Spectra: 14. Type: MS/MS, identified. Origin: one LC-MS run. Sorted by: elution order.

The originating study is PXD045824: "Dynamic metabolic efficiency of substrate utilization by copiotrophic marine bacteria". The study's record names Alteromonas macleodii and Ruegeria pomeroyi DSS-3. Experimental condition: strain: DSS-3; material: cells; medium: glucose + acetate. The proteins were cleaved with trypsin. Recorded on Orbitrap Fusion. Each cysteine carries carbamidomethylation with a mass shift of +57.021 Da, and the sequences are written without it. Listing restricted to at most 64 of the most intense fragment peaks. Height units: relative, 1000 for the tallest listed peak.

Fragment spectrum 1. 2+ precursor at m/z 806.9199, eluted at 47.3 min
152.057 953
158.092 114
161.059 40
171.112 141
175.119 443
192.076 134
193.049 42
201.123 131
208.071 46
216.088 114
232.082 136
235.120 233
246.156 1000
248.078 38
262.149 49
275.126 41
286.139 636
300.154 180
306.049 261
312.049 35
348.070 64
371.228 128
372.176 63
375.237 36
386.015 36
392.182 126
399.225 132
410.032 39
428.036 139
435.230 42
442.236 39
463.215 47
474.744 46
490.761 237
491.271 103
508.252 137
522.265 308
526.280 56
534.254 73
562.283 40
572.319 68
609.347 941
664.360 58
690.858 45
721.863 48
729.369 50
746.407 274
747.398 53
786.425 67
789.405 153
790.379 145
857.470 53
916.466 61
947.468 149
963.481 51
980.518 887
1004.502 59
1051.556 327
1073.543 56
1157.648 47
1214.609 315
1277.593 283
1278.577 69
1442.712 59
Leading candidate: VADIYAPHHPHLSR
Match confidence: 99%
Also possible: none
Modifications: none
Mass error: -1.1 ppm
Bonds covered: 11 of 13
Protein match: Proline--tRNA ligase (proS, Q5LUD3)
Position in protein: 438-451
Residues the ladder does not order: V1-A2, P10-H11
Peak assignments: 175.119 (y1); 262.149 (y2); 375.237 (y3); 609.347 (y5); 746.407 (y6); 442.236 (y7++); 980.518 (y8); 490.761 (y8++); 1051.556 (y9); 526.280 (y9++); 1214.609 (y10); 664.360 (y11++); 1442.712 (y12); 721.863 (y12++); 171.112 (b2); 286.139 (b3); 399.225 (b4); 562.283 (b5); 1004.502 (b9); 158.092 (y1-NH3); 729.369 (y6-NH3); 963.481 (y8-NH3); 371.228 (a4); 201.123 (int. LS); 235.120 (int. PH); 275.126 (int. HH); 300.154 (int. ADI); 372.176 (int. PHH); 392.182 (int. DIY)

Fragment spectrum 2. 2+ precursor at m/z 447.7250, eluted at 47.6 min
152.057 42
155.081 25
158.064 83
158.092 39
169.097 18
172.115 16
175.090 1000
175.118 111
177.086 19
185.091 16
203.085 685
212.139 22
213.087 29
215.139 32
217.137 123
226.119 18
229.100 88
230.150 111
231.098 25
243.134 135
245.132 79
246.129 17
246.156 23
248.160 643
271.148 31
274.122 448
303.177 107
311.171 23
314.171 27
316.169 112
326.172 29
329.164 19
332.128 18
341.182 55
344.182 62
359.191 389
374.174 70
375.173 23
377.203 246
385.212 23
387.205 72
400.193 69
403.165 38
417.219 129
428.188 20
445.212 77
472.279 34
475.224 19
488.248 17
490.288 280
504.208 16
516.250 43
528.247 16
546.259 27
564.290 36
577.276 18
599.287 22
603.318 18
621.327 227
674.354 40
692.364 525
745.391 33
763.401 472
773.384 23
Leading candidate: MAAMIETK
Match confidence: 99%
Also possible: none
Modifications: none
Mass error: +0.4 ppm
Bonds covered: 6 of 7
Protein match: Malate synthase G (glcB, Q5LPK9)
Position in protein: 510-517
Residues the ladder does not order: T7-K8
Peak assignments: 248.160 (y2); 377.203 (y3); 490.288 (y4); 621.327 (y5); 311.171 (y5++); 692.364 (y6); 763.401 (y7); 203.085 (b2); 274.122 (b3); 230.150 (y2-H2O); 359.191 (y3-H2O); 472.279 (y4-H2O); 603.318 (y5-H2O); 674.354 (y6-H2O); 745.391 (y7-H2O); 175.090 (a2); 246.129 (a3); 213.087 (int. ET-H2O); 215.139 (int. IE-CO); 217.137 (int. MI-CO); 231.098 (int. ET); 243.134 (int. IE); 245.132 (int. MI); 316.169 (int. AMI); 326.172 (int. IET-H2O); 344.182 (int. IET); 374.174 (int. MIE); 387.205 (int. AAMI); 445.212 (int. AMIE); 475.224 (int. MIET)

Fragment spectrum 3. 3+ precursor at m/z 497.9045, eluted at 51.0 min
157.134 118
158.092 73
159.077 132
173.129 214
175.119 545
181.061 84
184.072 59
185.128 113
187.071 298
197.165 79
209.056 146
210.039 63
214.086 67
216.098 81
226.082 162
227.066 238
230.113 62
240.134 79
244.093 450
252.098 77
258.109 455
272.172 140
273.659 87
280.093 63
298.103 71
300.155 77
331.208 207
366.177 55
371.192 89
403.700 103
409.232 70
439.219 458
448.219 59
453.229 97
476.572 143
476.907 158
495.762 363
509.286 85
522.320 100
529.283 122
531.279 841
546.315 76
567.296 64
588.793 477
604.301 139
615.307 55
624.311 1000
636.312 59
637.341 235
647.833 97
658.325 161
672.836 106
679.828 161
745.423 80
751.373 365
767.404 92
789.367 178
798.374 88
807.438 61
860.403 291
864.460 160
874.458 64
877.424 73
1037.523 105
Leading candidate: DQADALAMESQRR selected as M+1
Match confidence: 90%
Also possible: none
Modifications: none
Bonds covered: 8 of 12
Residues the ladder does not order: D1-Q2, M8-E9, S10-R12
Peak assignments: 175.119 (y1); 546.315 (y4); 273.659 (y4++); 403.700 (y6++); 877.424 (y7); 439.219 (y7++); 495.762 (y8++); 531.279 (y9++); 588.793 (y10++); 624.311 (y11++); 244.093 (b2); 158.092 (y1-NH3); 529.283 (y4-NH3); 658.325 (y5-NH3); 789.367 (y6-NH3); 860.403 (y7-NH3); 615.307 (y11-H2O++); 679.828 (y12-NH3++); 226.082 (b2-H2O); 227.066 (b2-NH3); 298.103 (b3-NH3); 216.098 (a2); 157.134 (int. AL-CO); 159.077 (int. AD-CO); 185.128 (int. AL); 187.071 (int. AD); 258.109 (int. ADA); 300.155 (int. DAL); 371.192 (int. ADAL)

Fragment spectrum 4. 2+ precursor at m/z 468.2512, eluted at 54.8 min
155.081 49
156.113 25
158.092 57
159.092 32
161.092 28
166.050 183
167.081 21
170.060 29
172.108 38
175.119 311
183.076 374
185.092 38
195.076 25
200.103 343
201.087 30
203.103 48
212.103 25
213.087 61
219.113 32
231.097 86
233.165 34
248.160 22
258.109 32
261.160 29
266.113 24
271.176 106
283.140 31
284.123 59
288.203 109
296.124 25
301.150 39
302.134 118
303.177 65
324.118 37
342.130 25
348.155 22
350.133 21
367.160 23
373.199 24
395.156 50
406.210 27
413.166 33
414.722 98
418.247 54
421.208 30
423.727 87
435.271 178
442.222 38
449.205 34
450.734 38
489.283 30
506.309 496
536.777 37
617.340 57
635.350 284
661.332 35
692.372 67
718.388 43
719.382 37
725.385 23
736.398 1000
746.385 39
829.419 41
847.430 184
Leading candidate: AQTEAFLR
Match confidence: 99%
Also possible: none
Modifications: none
Mass error: +0.7 ppm
Bonds covered: 6 of 7
Protein match: Sulfonate ABC transporter, periplasmic sulfonate-binding protein (SPO3620, Q5LME3)
Position in protein: 235-242
Residues the ladder does not order: A1-Q2
Peak assignments: 175.119 (y1); 288.203 (y2); 435.271 (y3); 506.309 (y4); 635.350 (y5); 736.398 (y6); 200.103 (b2); 301.150 (b3); 158.092 (y1-NH3); 271.176 (y2-NH3); 418.247 (y3-NH3); 489.283 (y4-NH3); 617.340 (y5-H2O); 718.388 (y6-H2O); 847.430 (y7-NH3); 423.727 (y7-H2O++); 183.076 (b2-NH3); 283.140 (b3-H2O); 284.123 (b3-NH3); 413.166 (b4-NH3); 172.108 (a2); 201.087 (int. EA); 203.103 (int. TE-CO); 213.087 (int. TE-H2O); 219.113 (int. AF); 231.097 (int. TE); 233.165 (int. FL-CO); 261.160 (int. FL); 302.134 (int. TEA); 348.155 (int. EAF); 449.205 (int. TEAF)

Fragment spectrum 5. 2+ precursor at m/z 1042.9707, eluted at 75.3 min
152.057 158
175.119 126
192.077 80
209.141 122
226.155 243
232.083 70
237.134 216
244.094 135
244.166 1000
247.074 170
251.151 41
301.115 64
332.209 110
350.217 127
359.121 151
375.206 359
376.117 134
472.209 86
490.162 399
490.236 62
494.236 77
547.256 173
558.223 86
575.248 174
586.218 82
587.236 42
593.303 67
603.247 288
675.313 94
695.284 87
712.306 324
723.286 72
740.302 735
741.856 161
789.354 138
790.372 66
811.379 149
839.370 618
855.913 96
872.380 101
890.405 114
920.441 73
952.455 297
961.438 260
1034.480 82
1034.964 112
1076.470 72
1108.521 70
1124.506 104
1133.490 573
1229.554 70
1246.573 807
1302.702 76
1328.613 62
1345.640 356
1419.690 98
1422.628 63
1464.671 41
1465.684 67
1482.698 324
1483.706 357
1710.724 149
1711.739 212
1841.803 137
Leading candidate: MDENIHVLGDATNQGDMPK
Match confidence: 99%
Also possible: none
Modifications: none
Mass error: -1.7 ppm
Bonds covered: 16 of 18
Protein match: Sulfur oxidation F protein (soxF, Q5LUQ2)
Position in protein: 308-326
Residues the ladder does not order: M1-D2, P18-K19
Peak assignments: 244.166 (y2); 375.206 (y3); 490.236 (y4); 547.256 (y5); 675.313 (y6); 789.354 (y7); 890.405 (y8); 961.438 (y9); 1076.470 (y10); 1133.490 (y11); 1246.573 (y12); 1345.640 (y13); 1482.698 (y14); 741.856 (y14++); 247.074 (b2); 376.117 (b3); 490.162 (b4); 603.247 (b5); 740.302 (b6); 839.370 (b7); 952.455 (b8); 1124.506 (b10); 1710.724 (b16); 226.155 (y2-H2O); 1229.554 (y12-NH3); 1328.613 (y13-NH3); 1464.671 (y14-H2O); 1465.684 (y14-NH3); 586.218 (b5-NH3); 723.286 (b6-NH3); 575.248 (a5); 712.306 (a6); 811.379 (a7); 209.141 (int. HV-CO); 237.134 (int. HV); 244.094 (int. EN); 251.151 (int. IH); 301.115 (int. QGD); 350.217 (int. IHV); 359.121 (int. DEN); 494.236 (int. ENIH); 1483.706 (y14 13C); 1711.739 (b16 13C)

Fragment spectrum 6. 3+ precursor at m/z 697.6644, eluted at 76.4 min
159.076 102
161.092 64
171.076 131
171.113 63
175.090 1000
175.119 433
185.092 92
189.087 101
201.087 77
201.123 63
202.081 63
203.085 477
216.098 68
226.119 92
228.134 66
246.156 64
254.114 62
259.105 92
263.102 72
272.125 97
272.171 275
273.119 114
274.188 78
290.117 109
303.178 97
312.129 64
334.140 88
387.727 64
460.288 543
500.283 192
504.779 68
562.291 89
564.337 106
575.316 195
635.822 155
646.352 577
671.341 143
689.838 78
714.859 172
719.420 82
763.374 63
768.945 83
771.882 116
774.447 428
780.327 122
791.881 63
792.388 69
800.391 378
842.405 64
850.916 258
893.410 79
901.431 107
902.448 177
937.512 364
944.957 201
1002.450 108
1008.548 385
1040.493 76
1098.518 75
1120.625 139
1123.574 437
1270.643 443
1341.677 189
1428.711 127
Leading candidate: AMSTTGNSAFDAYKADTLAR
Match confidence: 99%
Also possible: none
Modifications: none
Mass error: -1.2 ppm
Bonds covered: 17 of 19
Protein match: DUF2852 domain-containing protein (SPO2567, Q5LQC5)
Position in protein: 78-97
Residues the ladder does not order: A1-M2, T17-L18
Peak assignments: 175.119 (y1); 246.156 (y2); 460.288 (y4); 575.316 (y5); 646.352 (y6); 774.447 (y7); 387.727 (y7++); 937.512 (y8); 1008.548 (y9); 504.779 (y9++); 1123.574 (y10); 562.291 (y10++); 1270.643 (y11); 635.822 (y11++); 1341.677 (y12); 671.341 (y12++); 1428.711 (y13); 714.859 (y13++); 771.882 (y14++); 800.391 (y15++); 850.916 (y16++); 944.957 (y18++); 203.085 (b2); 290.117 (b3); 763.374 (y14-NH3++); 791.881 (y15-NH3++); 842.405 (y16-NH3++); 175.090 (a2); 159.076 (int. TG); 161.092 (int. ST-CO); 171.076 (int. ST-H2O); 189.087 (int. ST); 202.081 (int. NS); 259.105 (int. GNS); 263.102 (int. FD); 273.119 (int. TGN); 334.140 (int. AFD); 792.388 (y15-NH3++ 13C)

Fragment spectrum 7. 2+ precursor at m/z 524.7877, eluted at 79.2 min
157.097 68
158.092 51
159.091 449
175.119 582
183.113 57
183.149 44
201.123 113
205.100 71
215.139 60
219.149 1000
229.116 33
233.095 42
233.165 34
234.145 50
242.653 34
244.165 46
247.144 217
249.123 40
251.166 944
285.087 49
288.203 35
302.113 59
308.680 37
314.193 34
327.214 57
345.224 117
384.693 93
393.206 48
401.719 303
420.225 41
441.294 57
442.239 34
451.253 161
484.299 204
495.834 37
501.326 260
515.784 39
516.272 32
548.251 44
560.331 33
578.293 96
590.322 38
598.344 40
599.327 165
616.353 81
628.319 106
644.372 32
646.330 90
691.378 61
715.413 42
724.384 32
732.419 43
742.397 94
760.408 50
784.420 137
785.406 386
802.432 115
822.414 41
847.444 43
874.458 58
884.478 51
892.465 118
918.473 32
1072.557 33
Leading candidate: FVWDGLRR
Match confidence: 99%
Also possible: none
Modifications: none
Mass error: -0.5 ppm
Bonds covered: 5 of 7
Protein match: NADH-quinone oxidoreductase (nuoG, Q5LPS5)
Position in protein: 274-281
Residues the ladder does not order: G5-R7
Peak assignments: 175.119 (y1); 501.326 (y4); 251.166 (y4++); 616.353 (y5); 308.680 (y5++); 802.432 (y6); 401.719 (y6++); 451.253 (y7++); 247.144 (b2); 548.251 (b4); 874.458 (b7); 158.092 (y1-NH3); 314.193 (y2-NH3); 484.299 (y4-NH3); 242.653 (y4-NH3++); 598.344 (y5-H2O); 599.327 (y5-NH3); 784.420 (y6-H2O); 785.406 (y6-NH3); 393.206 (y6-NH3++); 884.478 (y7-NH3); 219.149 (a2); 515.784 (precursor-H2O++); 516.272 (precursor-NH3++); 302.113 (int. WD); 327.214 (int. GLR); 442.239 (int. DGLR); 159.091 (immonium W)

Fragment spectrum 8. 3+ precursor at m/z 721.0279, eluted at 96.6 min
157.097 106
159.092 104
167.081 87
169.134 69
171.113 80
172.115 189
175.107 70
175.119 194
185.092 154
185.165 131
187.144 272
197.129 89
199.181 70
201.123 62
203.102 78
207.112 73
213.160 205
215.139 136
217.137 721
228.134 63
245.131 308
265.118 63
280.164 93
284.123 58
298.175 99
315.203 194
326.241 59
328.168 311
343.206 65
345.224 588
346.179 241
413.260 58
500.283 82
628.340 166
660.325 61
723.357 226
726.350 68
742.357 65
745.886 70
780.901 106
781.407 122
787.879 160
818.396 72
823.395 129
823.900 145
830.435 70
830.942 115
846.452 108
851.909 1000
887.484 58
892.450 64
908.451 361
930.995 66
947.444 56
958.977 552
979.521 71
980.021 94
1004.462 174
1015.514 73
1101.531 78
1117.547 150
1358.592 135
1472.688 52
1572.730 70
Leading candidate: MLTIGAEGAAERDFAPADLGR
Match confidence: 99%
Also possible: none
Modifications: none
Mass error: -0.7 ppm
Bonds covered: 11 of 20
Protein match: Glutamine amidotransferases class-II domain protein (SPO2029, Q5LRU5)
Position in protein: 242-262
Residues the ladder does not order: G8-D13, F14-A15, P16-D18, L19-G20
Peak assignments: 175.119 (y1); 345.224 (y3); 628.340 (y6); 846.452 (y8); 723.357 (y14++); 787.879 (y15++); 823.395 (y16++); 851.909 (y17++); 908.451 (y18++); 958.977 (y19++); 1015.514 (y20++); 245.131 (b2); 346.179 (b3); 328.168 (b3-H2O); 217.137 (a2); 171.113 (int. IG); 187.144 (int. LT-CO); 197.129 (int. LT-H2O); 215.139 (int. LT); 284.123 (int. PAD); 823.900 (y16++ 13C)

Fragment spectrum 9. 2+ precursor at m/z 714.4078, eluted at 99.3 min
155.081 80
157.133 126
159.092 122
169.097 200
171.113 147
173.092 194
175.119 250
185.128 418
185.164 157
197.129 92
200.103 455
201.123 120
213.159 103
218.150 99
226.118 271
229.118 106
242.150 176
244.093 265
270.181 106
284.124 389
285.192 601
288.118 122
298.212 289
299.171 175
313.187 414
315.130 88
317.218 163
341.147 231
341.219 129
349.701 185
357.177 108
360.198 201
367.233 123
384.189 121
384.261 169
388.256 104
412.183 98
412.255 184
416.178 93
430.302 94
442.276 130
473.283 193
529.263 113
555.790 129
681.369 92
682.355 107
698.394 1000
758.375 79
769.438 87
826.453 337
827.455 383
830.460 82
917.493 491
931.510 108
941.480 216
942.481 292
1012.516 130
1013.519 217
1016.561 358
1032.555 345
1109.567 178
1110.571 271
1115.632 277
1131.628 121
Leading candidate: AAGIVVGSVDELVAK
Match confidence: 99%
Also possible: none
Modifications: none
Mass error: -1.5 ppm
Bonds covered: 7 of 14
Protein match: Electron transfer flavoprotein subunit beta (etfB, Q5LVI1)
Position in protein: 231-245
Residues the ladder does not order: A1-G3, G7-E11, A14-K15
Peak assignments: 218.150 (y2); 317.218 (y3); 430.302 (y4); 917.493 (y9); 1016.561 (y10); 1115.632 (y11); 200.103 (b3); 313.187 (b4); 412.255 (b5); 201.123 (y2-NH3); 285.192 (a4); 384.261 (a5)
Another precursor seems to contribute: TADQLLDLGTPADGAPQLGQR/3 at m/z 713.03, with 173.092 (b2); 175.119 (y1); 288.118 (b3); 360.198 (y3); 416.178 (b4); 473.283 (y4); 529.263 (b5); 698.394 (y6); 826.453 (y8); 941.480 (y9); 1012.516 (y10); 1109.567 (y11)

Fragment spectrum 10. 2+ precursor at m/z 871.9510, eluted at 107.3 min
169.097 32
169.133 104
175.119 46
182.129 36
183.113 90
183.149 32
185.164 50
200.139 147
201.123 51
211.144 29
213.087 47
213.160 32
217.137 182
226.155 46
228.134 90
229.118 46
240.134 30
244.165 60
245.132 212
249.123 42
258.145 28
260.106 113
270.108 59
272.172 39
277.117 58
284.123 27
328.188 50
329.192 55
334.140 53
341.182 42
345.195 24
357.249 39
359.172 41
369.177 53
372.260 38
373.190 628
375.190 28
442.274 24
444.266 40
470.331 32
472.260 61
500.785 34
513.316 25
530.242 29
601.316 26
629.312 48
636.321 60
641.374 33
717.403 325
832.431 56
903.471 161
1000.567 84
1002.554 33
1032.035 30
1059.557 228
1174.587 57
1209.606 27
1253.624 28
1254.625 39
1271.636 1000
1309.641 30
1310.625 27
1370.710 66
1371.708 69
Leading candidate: LMQVPDGVADGFALGPR
Match confidence: 99%
Also possible: none
Modifications: none
Mass error: +3.0 ppm
Bonds covered: 13 of 16
Protein match: ABC transporter, permease protein (SPO0433, Q5LWA9)
Position in protein: 171-187
Residues the ladder does not order: L1-M2, G7-V8, G11-F12
Peak assignments: 175.119 (y1); 272.172 (y2); 329.192 (y3); 442.274 (y4); 513.316 (y5); 717.403 (y7); 832.431 (y8); 903.471 (y9); 1059.557 (y11); 1174.587 (y12); 1271.636 (y13); 636.321 (y13++); 1370.710 (y14); 245.132 (b2); 373.190 (b3); 472.260 (b4); 1253.624 (y13-H2O); 217.137 (a2); 345.195 (a3); 444.266 (a4); 200.139 (int. QV-CO); 213.087 (int. PD); 228.134 (int. QV); 260.106 (int. MQ); 270.108 (int. PDG); 359.172 (int. MQV); 369.177 (int. VPDG); 1254.625 (y13-H2O 13C); 1371.708 (y14 13C)

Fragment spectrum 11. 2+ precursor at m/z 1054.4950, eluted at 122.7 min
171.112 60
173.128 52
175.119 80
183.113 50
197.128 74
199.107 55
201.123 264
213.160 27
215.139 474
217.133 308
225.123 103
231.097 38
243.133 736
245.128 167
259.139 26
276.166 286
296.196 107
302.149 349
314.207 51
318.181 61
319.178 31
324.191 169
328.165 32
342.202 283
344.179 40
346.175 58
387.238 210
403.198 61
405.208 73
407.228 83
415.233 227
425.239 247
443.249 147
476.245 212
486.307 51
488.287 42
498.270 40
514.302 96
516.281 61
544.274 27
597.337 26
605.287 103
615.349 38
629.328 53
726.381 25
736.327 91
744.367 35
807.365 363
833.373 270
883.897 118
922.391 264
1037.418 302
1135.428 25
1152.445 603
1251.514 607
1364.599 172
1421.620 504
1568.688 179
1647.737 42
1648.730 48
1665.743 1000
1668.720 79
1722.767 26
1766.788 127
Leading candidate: ELVTPFGLVDDDAMEAETR
Match confidence: 99%
Also possible: none
Modifications: none
Mass error: -1.2 ppm
Bonds covered: 17 of 18
Protein match: Xylose ABC transporter, ATP-binding protein (xylG, Q5LV39)
Position in protein: 111-129
Residues the ladder does not order: E1-L2
Peak assignments: 175.119 (y1); 276.166 (y2); 405.208 (y3); 476.245 (y4); 605.287 (y5); 736.327 (y6); 807.365 (y7); 922.391 (y8); 1037.418 (y9); 1152.445 (y10); 1251.514 (y11); 1364.599 (y12); 1421.620 (y13); 1568.688 (y14); 1665.743 (y15); 833.373 (y15++); 1766.788 (y16); 883.897 (y16++); 243.133 (b2); 342.202 (b3); 443.249 (b4); 259.139 (y2-NH3); 1135.428 (y10-NH3); 1647.737 (y15-H2O); 225.123 (b2-H2O); 324.191 (b3-H2O); 425.239 (b4-H2O); 726.381 (b7-H2O); 215.139 (a2); 314.207 (a3); 171.112 (int. GL); 173.128 (int. VT-CO); 183.113 (int. VT-H2O); 199.107 (int. TP); 201.123 (int. VT); 213.160 (int. LV); 217.133 (int. PF-CO); 231.097 (int. ET); 245.128 (int. PF); 302.149 (int. PFG); 318.181 (int. FGL); 328.165 (int. TPF-H2O); 346.175 (int. TPF); 403.198 (int. TPFG); 415.233 (int. PFGL); 514.302 (int. PFGLV); 629.328 (int. PFGLVD); 1648.730 (y15-H2O 13C)

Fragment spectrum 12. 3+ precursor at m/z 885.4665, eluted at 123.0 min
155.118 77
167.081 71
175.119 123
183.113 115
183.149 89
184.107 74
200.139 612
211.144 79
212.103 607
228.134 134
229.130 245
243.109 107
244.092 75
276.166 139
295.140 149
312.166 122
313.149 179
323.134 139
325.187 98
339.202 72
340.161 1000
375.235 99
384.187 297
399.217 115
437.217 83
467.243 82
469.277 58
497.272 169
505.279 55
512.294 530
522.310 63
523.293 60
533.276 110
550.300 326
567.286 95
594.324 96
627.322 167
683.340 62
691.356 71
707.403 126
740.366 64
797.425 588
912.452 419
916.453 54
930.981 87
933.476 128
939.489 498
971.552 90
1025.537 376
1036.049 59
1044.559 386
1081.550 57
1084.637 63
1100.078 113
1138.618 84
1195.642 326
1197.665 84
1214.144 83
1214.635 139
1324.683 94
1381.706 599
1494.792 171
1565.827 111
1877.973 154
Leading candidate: NLPNQPLPSQAIGEGLLDGLDHVTR
Match confidence: 99%
Also possible: none
Modifications: none
Mass error: -1.8 ppm
Bonds covered: 18 of 24
Protein match: Glycosyl transferase family 28 C-terminal domain-containing protein (SPO0555, Q5LVY9)
Position in protein: 365-389
Residues the ladder does not order: N1-L2, N4-Q5, P6-L7, P8-Q10, G19-L20
Peak assignments: 175.119 (y1); 276.166 (y2); 375.235 (y3); 512.294 (y4); 627.322 (y5); 797.425 (y7); 399.217 (y7++); 912.452 (y8); 1025.537 (y9); 1138.618 (y10); 1195.642 (y11); 1324.683 (y12); 1381.706 (y13); 691.356 (y13++); 1494.792 (y14); 1565.827 (y15); 1877.973 (y18); 939.489 (y18++); 1044.559 (y20++); 1214.144 (y23++); 228.134 (b2); 325.187 (b3); 567.286 (b5); 930.981 (y18-NH3++); 1036.049 (y20-NH3++); 1100.078 (y21-NH3++); 200.139 (a2); 183.149 (int. LP-CO); 184.107 (int. PN-CO); 211.144 (int. LP); 212.103 (int. PN); 243.109 (int. NQ); 244.092 (int. GEG); 295.140 (int. PSQ-H2O); 313.149 (int. PSQ); 339.202 (int. QPL); 340.161 (int. PNQ); 384.187 (int. PSQA); 437.217 (int. PNQP); 497.272 (int. PSQAI); 550.300 (int. PNQPL); 594.324 (int. PLPSQA); 1214.635 (y23++ 13C)

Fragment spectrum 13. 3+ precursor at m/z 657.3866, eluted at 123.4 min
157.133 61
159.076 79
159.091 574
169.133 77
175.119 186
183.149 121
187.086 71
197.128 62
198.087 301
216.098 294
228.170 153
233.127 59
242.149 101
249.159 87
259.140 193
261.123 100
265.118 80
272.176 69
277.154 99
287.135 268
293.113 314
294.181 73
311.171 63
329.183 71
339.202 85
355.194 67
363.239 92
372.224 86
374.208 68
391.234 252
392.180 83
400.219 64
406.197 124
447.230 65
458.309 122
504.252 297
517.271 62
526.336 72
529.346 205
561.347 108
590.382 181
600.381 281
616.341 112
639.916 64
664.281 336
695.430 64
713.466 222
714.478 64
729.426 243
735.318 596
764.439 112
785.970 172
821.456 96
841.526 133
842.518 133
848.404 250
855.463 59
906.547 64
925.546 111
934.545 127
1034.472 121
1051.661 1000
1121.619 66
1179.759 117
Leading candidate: ASGALYEVKPIQLAAGLLR
Match confidence: 99%
Also possible: none
Modifications: none
Mass error: +1.0 ppm
Bonds covered: 13 of 18
Protein match: Acetyl-CoA acyltransferase/thiolase (SPOA0425, Q5LKF6)
Position in protein: 20-38
Residues the ladder does not order: A1-S2, Y6-E7, P10-I11, G16-L18
Peak assignments: 175.119 (y1); 458.309 (y4); 529.346 (y5); 600.381 (y6); 713.466 (y7); 841.526 (y8); 1051.661 (y10); 526.336 (y10++); 1179.759 (y11); 590.382 (y11++); 639.916 (y12++); 785.970 (y14++); 842.518 (y15++); 906.547 (y17++); 159.076 (b2); 216.098 (b3); 287.135 (b4); 400.219 (b5); 695.430 (y13-H2O++); 198.087 (b3-H2O); 259.140 (a4); 372.224 (a5); 242.149 (int. GAL); 329.183 (int. SGAL); 339.202 (int. PIQ); 392.180 (int. YEV); 406.197 (int. LYE)
Another precursor seems to contribute: LGPPPVPYLWLACGSQGR/3 at m/z 656.68, with 447.230 (y4); 504.252 (y5); 664.281 (y6); 735.318 (y7); 821.456 (b8); 848.404 (y8); 934.545 (b9)

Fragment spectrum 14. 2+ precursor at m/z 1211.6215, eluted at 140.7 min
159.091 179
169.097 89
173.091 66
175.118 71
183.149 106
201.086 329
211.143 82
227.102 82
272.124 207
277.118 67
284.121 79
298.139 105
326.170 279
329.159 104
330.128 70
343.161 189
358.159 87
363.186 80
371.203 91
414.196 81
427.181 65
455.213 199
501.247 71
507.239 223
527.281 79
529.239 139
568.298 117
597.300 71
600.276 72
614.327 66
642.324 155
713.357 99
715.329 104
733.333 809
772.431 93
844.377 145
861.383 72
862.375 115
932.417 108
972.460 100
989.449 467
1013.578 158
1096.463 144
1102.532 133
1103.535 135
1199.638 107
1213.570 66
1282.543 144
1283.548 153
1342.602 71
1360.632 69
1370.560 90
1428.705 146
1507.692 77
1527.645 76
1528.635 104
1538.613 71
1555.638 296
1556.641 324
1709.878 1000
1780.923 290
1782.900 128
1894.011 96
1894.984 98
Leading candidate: AEAAWLAPALNDADAAVAAELAAAR
Match confidence: 90%
Also possible: none
Modifications: none
Mass error: -0.2 ppm
Bonds covered: 11 of 24
Protein match: Glutamate-ammonia ligase adenylyltransferase (glnE, Q5LQG7)
Position in protein: 53-77
Residues the ladder does not order: A1-E2, P8-L10, N11-D12, A13-D14, A15-V17, A18-A24
Peak assignments: 175.118 (y1); 772.431 (y8); 1013.578 (y11); 1199.638 (y13); 1428.705 (y15); 1709.878 (y18); 1780.923 (y19); 1894.011 (y20); 201.086 (b2); 272.124 (b3); 343.161 (b4); 529.239 (b5); 642.324 (b6); 713.357 (b7); 371.203 (y4-NH3); 173.091 (a2); 501.247 (a5); 614.327 (a6); 329.159 (int. AAW); 414.196 (int. ALND); 159.091 (immonium W)
Another precursor seems to contribute: EADRFDQSFWSGEPLDELFEQIGAQPEGSSEK/3 at m/z 1210.21, with 363.186 (y3); 507.239 (y5); 733.333 (y7); 989.449 (y10); 1096.463 (b9); 1102.532 (y11); 1282.543 (b10); 1555.638 (b13)